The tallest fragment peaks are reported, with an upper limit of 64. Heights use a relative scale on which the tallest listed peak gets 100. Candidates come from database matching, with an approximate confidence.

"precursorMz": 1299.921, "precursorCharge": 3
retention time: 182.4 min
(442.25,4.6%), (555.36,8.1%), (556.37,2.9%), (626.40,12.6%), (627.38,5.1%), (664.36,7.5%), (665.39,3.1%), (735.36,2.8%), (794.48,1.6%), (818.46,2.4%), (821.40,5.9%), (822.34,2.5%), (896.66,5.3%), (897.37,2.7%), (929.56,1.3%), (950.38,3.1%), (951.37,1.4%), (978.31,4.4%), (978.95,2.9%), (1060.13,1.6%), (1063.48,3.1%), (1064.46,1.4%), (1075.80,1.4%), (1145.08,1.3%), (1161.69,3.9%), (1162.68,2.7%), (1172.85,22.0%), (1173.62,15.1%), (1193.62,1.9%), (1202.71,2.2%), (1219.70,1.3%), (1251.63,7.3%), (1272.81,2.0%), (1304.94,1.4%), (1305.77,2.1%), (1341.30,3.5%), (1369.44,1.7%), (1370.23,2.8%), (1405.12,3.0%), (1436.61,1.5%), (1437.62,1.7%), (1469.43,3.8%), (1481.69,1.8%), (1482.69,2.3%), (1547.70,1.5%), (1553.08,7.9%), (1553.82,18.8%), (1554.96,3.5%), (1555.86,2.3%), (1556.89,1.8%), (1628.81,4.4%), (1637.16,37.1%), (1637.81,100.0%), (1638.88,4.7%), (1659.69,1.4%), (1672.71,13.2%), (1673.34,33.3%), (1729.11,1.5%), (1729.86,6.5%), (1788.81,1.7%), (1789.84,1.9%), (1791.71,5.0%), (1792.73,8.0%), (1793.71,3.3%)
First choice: [Acetyl]-SAAGLLAPAPAQAGAPPAPEYYPEEDEELESAEDDER
Confidence: 90%
Modified residues: acetylation on the N-terminus
Formula: C168H249N41O66
Matched intensity: 32%
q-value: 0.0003
Source protein: Sin3 histone deacetylase corepressor complex component SDS3 (SUDS3, Q9H7L9)
Stretches of unproven order: S1-L5, P8-A9, P10-A13, G14-A18, P19-Y22, P23-E25, D26-E28, S31-R37
Fragment assignments: 442.25 = b5, 555.36 = b6, 556.37 = b6 13C, 626.40 = b7, 627.38 = b7 13C, 794.48 = b9, 821.40 = y7, 822.34 = y7 13C, 950.38 = y8, 951.37 = y8 13C, 1063.48 = y9, 1064.46 = y9 13C, 1161.69 = b13, 1162.68 = b13 13C, 1172.85 = y19²⁺, 1436.61 = y12, 1637.16 = y30²⁺, 1672.71 = y31²⁺, 1791.71 = y15

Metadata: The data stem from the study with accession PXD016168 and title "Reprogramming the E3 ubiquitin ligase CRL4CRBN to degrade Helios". The sample was taken from Homo sapiens. The sample: run type: fraction series; strain: Jurkat; material: cells; health: T-cell acute lymphoblastic leukemia cell line; time: 4 hours; tmt channels: vehicle (DMSO) x3, ALV1 1 µM, ALV2 1 µM; fraction: 23. Protease used: trypsin. Peptides were fragmented with CID and the spectra were recorded on Orbitrap Fusion Lumos. Fragment masses are of low resolution, good to about 0.5 m/z.